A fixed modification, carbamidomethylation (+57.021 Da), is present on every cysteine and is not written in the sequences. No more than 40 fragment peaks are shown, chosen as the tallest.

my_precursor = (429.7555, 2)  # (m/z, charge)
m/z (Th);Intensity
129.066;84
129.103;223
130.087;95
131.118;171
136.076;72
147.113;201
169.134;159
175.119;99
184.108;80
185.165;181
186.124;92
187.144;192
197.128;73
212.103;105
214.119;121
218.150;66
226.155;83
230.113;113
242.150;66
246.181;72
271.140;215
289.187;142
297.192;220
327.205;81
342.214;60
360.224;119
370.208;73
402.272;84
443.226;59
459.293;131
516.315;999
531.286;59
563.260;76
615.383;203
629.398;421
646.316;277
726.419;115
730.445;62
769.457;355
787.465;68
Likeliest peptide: AGTIGVNVK
P(correct): 0.99
Mods: none; Formula: C37H67N11O12; Theoretical neutral mass: 857.4971 Da; Cleavages seen: 8 of 8; Neutral mass: 857.496 Da
What each peak is: 129.07 b2 | 129.10 y1-H2O | 130.09 y1-NH3 | 147.11 y1 | 186.12 VN-CO internal | 212.10 b3-H2O | 214.12 VN internal | 230.11 b3 | 246.18 y2 | 271.14 GVN internal | 342.21 y3-H2O | 360.22 y3 | 370.21 GVNV internal | 459.29 y4 | 516.32 y5 | 629.40 y6 | 730.45 y7 | 769.46 y8-H2O | 787.47 y8

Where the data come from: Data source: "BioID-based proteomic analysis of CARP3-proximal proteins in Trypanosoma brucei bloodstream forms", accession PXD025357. The biological source of the sample is Trypanosoma brucei. The sample: material: cells; time: bloodstream form. The proteins were cleaved with trypsin. The instrument used was Q Exactive. These are deconvoluted peaks, so an ion of higher charge, the precursor included, can appear at its 1+ m/z.